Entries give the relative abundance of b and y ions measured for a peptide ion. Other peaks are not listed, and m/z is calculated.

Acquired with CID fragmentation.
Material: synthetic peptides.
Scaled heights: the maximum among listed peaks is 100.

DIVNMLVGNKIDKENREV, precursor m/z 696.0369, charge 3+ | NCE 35
202.12  1 <y3 2+>
229.12  8 <b2>
247.13  1 <y2>
259.14  1 <y4 2+>
328.19  4 <b3>
387.71  4 <y6 2+>
403.23  1 <y3>
442.23  5 <b4>
445.22  3 <y7 2+>
501.76  3 <y8 2+>
517.27  6 <y4>
542.79  1 <b10 2+>
565.81  4 <y9 2+>
573.27  8 <b5>
599.34  1 <b11 2+>
622.83  6 <y10 2+>
646.32  12 <y5>
651.34  48 <y11 2+>
656.85  5 <b12 2+>
686.35  6 <b6>
700.88  8 <y12 2+>
757.42  61 <y13 2+>
774.41  10 <y6>
785.42  5 <b14 2+>
785.42  5 <b7>
822.94  38 <y14 2+>
842.44  1 <b15 2+>
842.44  1 <b8>
879.96  100 <y15 2+>
889.44  10 <y7>
929.50  90 <y16 2+>
956.49  1 <b9>
1002.52  3 <y8>
1084.58  2 <b10>
1130.62  1 <y9>
1197.67  1 <b11>
1244.66  1 <y10>
1301.68  1 <y11>
1312.69  2 <b12>
1400.75  1 <y12>
1440.79  1 <b13>

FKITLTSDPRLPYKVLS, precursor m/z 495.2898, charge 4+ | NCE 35
219.13  1 <y2>
276.17  3 <b2>
302.20  3 <b5 2+>
305.18  1 <y5 2+>
352.72  8 <b6 2+>
353.71  1 <y6 2+>
358.22  4 <y9 3+>
387.22  3 <b10 3+>
389.25  1 <b3>
396.24  2 <b7 2+>
396.56  2 <y10 3+>
410.25  1 <y7 2+>
425.57  6 <y11 3+>
446.30  6 <y4>
453.75  44 <b8 2+>
457.27  1 <b12 3+>
488.30  1 <y8 2+>
490.30  1 <b4>
502.28  1 <b9 2+>
530.63  1 <y14 3+>
536.83  100 <y9 2+>
554.32  1 <b14 3+>
568.33  2 <y15 3+>
580.33  1 <b10 2+>
587.34  1 <b15 3+>
594.34  7 <y10 2+>
603.39  8 <b5>
609.36  1 <y5>
611.03  1 <y16 3+>
625.04  2 <b16 3+>
636.87  1 <b11 2+>
637.86  20 <y11 2+>
685.40  1 <b12 2+>
688.38  19 <y12 2+>
704.43  3 <b6>
706.41  1 <y6>
744.92  1 <y13 2+>
791.47  1 <b7>
795.45  1 <y14 2+>
819.50  1 <y7>
851.99  1 <y15 2+>
906.49  1 <b8>

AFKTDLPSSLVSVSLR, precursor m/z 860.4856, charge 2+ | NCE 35
288.20  1 <y2>
347.21  2 <b3>
375.24  4 <y3>
448.26  4 <b4>
474.25  2 <b9 2+>
474.28  2 <y9 2+>
474.30  2 <y4>
522.81  1 <y10 2+>
561.34  9 <y5>
563.28  8 <b5>
579.35  1 <y11 2+>
580.32  1 <b11 2+>
623.84  1 <b12 2+>
660.40  5 <y6>
673.37  1 <b13 2+>
676.37  37 <b6>
687.39  1 <y13 2+>
751.43  23 <y14 2+>
773.42  4 <b7>
773.43  4 <b15 2+>
773.49  4 <y7>
824.97  3 <y15 2+>
947.48  5 <b9>
947.55  5 <y9>
1044.60  100 <y10>
1060.57  2 <b10>
1157.69  20 <y11>
1159.64  6 <b11>
1246.67  2 <b12>
1272.72  14 <y12>
1345.74  4 <b13>
1373.76  20 <y13>
1432.77  1 <b14>
1501.86  1 <y14>
1545.85  1 <b15>

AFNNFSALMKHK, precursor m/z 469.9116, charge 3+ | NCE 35
147.11  1 <y1>
219.11  15 <b2>
272.16  1 <y4 2+>
284.17  2 <y2>
328.70  1 <y5 2+>
333.16  1 <b3>
364.22  1 <y6 2+>
407.73  3 <y7 2+>
412.27  1 <y3>
447.20  2 <b4>
481.27  3 <y8 2+>
538.29  11 <y9 2+>
543.31  1 <y4>
595.31  100 <y10 2+>
631.31  2 <b11 2+>
656.39  1 <y5>
668.85  14 <y11 2+>
681.30  1 <b6>
727.43  1 <y6>
752.34  1 <b7>
814.46  1 <y7>
865.42  1 <b8>
961.53  1 <y8>
996.46  1 <b9>
1075.57  1 <y9>
1124.56  1 <b10>

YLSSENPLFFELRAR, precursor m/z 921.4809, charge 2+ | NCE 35
277.15  3 <b2>
364.19  3 <b3>
402.26  2 <y3>
451.22  1 <b4>
469.76  2 <y7 2+>
515.34  30 <y4>
526.31  3 <y8 2+>
574.83  32 <y9 2+>
580.26  3 <b5>
631.85  100 <y10 2+>
644.38  6 <y5>
694.30  5 <b6>
696.38  3 <y11 2+>
739.89  13 <y12 2+>
783.41  30 <y13 2+>
791.36  16 <b7>
791.45  16 <y6>
834.43  3 <b14 2+>
839.95  10 <y14 2+>
904.44  22 <b8>
938.52  12 <y7>
1051.51  9 <b9>
1051.60  9 <y8>
1148.66  26 <y9>
1198.58  2 <b10>
1262.70  7 <y10>
1327.62  4 <b11>
1391.74  3 <y11>
1440.70  1 <b12>
1478.78  1 <y12>
1565.81  3 <y13>
1596.81  8 <b13>
1667.84  12 <b14>
1678.89  1 <y14>

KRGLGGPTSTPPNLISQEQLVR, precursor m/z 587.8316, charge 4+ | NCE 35
171.45  1 <b5 3+>
171.62  1 <b3 2+>
175.12  5 <y1>
194.14  1 <y3 2+>
222.81  1 <b7 3+>
228.16  1 <b4 2+>
258.17  1 <y4 2+>
274.19  12 <y2>
285.18  1 <b6 2+>
285.20  1 <b2>
285.50  1 <b9 3+>
322.69  1 <y5 2+>
342.22  1 <b3>
351.53  1 <b11 3+>
384.23  1 <b8 2+>
387.27  12 <y3>
421.90  10 <b13 3+>
427.75  1 <b9 2+>
430.24  26 <y7 2+>
455.31  1 <b4>
459.59  62 <b14 3+>
478.27  7 <b10 2+>
486.78  9 <y8 2+>
497.29  64 <b15 3+>
512.33  1 <b5>
515.33  16 <y4>
526.30  32 <b16 3+>
526.80  32 <b11 2+>
543.32  3 <y9 2+>
568.98  10 <b17 3+>
569.35  15 <b6>
575.32  5 <b12 2+>
600.34  2 <y10 2+>
612.00  8 <b18 3+>
632.34  20 <b13 2+>
644.37  18 <y5>
654.68  21 <b19 3+>
666.40  2 <b7>
688.89  100 <b14 2+>
692.38  57 <b20 3+>
697.39  3 <y12 2+>
725.40  50 <b21 3+>
745.43  58 <b15 2+>
747.92  2 <y13 2+>
767.45  1 <b8>
772.43  13 <y6>
788.94  8 <b16 2+>
791.43  2 <y14 2+>
852.97  6 <b17 2+>
854.48  1 <b9>
859.46  53 <y7>
890.48  1 <y16 2+>
917.49  4 <b18 2+>
918.99  1 <y17 2+>
947.51  1 <y18 2+>
955.53  1 <b10>
972.55  5 <y8>
981.52  9 <b19 2+>
1004.05  1 <y19 2+>
1032.56  1 <y20 2+>
1038.07  7 <b20 2+>
1052.58  1 <b11>
1085.63  1 <y9>
1087.60  1 <b21 2+>
1110.61  1 <y21 2+>
1199.67  1 <y10>
1296.73  1 <y11>

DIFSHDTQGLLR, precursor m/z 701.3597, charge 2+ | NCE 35
229.12  5 <b2>
288.20  5 <y2>
344.21  1 <y6 2+>
358.16  2 <b6 2+>
376.19  7 <b3>
401.29  3 <y3>
458.31  13 <y4>
463.22  3 <b4>
470.25  44 <y8 2+>
472.71  1 <b8 2+>
513.77  31 <y9 2+>
557.76  1 <b10 2+>
586.37  10 <y5>
587.30  100 <y10 2+>
600.28  8 <b5>
643.85  42 <y11 2+>
687.41  37 <y6>
715.30  12 <b6>
802.44  52 <y7>
816.35  4 <b7>
939.50  39 <y8>
944.41  5 <b8>
1001.43  2 <b9>
1026.53  30 <y9>
1114.52  6 <b10>
1173.60  9 <y10>
1227.60  6 <b11>

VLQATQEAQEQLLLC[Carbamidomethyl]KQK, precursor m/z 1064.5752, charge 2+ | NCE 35
341.22  8 <b3>
403.27  20 <y3>
412.26  11 <b4>
513.30  6 <b5>
563.30  68 <y4>
641.36  8 <b6>
644.36  3 <y10 2+>
676.38  97 <y5>
679.88  8 <y11 2+>
744.40  6 <y12 2+>
770.40  20 <b7>
789.47  68 <y6>
808.43  9 <y13 2+>
841.44  25 <b8>
858.95  44 <y14 2+>
894.47  60 <y15 2+>
902.55  51 <y7>
958.50  59 <y16 2+>
969.50  23 <b9>
991.52  22 <b17 2+>
1030.61  57 <y8>
1098.54  13 <b10>
1159.65  53 <y9>
1226.60  20 <b11>
1287.71  55 <y10>
1339.69  37 <b12>
1358.75  100 <y11>
1452.77  29 <b13>
1487.79  64 <y12>
1565.85  21 <b14>
1615.85  17 <y13>
1716.89  28 <y14>
1725.88  10 <b15>
1787.93  11 <y15>
1853.98  2 <b16>
1915.99  2 <y16>

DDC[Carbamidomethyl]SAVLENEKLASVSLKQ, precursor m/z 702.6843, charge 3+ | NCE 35
231.06  4 <b2>
238.15  1 <y4 2+>
275.17  4 <y2>
287.68  1 <y5 2+>
331.20  1 <y6 2+>
366.72  1 <y7 2+>
388.26  7 <y3>
391.09  12 <b3>
423.26  1 <y8 2+>
475.29  18 <y4>
478.12  4 <b4>
487.31  3 <y9 2+>
549.16  11 <b5>
551.83  3 <y10 2+>
574.36  11 <y5>
608.85  15 <y11 2+>
631.27  5 <b11 2+>
648.23  20 <b6>
661.39  37 <y6>
673.37  41 <y12 2+>
687.81  15 <b12 2+>
723.33  12 <b13 2+>
729.91  83 <y13 2+>
732.43  18 <y7>
761.31  11 <b7>
766.85  8 <b14 2+>
779.45  85 <y14 2+>
814.96  59 <y15 2+>
816.38  13 <b15 2+>
845.51  5 <y8>
858.48  100 <y16 2+>
859.90  28 <b16 2+>
890.36  7 <b8>
916.44  8 <b17 2+>
938.50  56 <y17 2+>
973.60  1 <y9>
980.49  61 <b18 2+>
996.01  1 <y18 2+>
1004.40  1 <b9>
1102.65  1 <y10>
1133.44  2 <b10>
1216.69  1 <y11>
1261.54  3 <b11>
1345.73  1 <y12>
1374.62  1 <b12>
1445.66  2 <b13>
1532.69  1 <b14>
1631.76  2 <b15>
1718.79  1 <b16>
1831.87  1 <b17>